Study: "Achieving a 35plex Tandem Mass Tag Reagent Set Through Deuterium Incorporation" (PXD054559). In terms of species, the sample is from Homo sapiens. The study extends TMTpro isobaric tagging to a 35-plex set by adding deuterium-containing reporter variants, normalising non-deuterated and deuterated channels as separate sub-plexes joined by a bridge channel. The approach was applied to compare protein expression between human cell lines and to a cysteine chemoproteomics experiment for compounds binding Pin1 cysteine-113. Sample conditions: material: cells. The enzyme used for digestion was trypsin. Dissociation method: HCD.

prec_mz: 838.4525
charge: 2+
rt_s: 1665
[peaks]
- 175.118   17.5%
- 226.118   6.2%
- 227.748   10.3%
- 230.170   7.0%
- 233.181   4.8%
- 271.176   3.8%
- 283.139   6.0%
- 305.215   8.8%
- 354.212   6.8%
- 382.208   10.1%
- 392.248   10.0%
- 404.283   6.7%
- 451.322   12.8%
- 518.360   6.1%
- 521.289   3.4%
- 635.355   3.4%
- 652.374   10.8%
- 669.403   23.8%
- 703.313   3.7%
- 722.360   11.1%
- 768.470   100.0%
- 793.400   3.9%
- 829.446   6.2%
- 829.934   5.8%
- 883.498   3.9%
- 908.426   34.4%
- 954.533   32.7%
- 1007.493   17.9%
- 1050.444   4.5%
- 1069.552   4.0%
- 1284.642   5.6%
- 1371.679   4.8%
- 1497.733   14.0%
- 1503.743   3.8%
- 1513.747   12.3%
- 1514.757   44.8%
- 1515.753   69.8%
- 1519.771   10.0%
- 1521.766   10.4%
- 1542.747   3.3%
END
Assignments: 175.12 -> y1; 669.40 -> y6; 768.47 -> y7; 883.50 -> y8; 954.53 -> y9; 1069.55 -> y10; 1284.64 -> y12; 392.25 -> b1; 722.36 -> b4; 793.40 -> b5; 908.43 -> b6; 1007.49 -> b7; 271.18 -> y2-NH3; 652.37 -> y6-NH3; 1371.68 -> b11-NH3; 829.45 -> parent-H2O 2+; 829.93 -> parent-NH3 2+; 226.12 -> int. PQ; 283.14 -> int. PQG; 382.21 -> int. VPQG; 305.22 -> intact tag
Rank 1: (tmtpro)-STNDADVPQGVIR (prob. 0.99)
Mods: a TMTpro tag on the N-terminus
Monoisotopic mass: 1674.8862 Da
Precursor mass error: +2.6 ppm
Explained intensity: 58%
Bond coverage: 7 of 12
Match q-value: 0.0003
Protein's organism: Homo sapiens
Order not shown by the fragments: T2-N3, P8-I12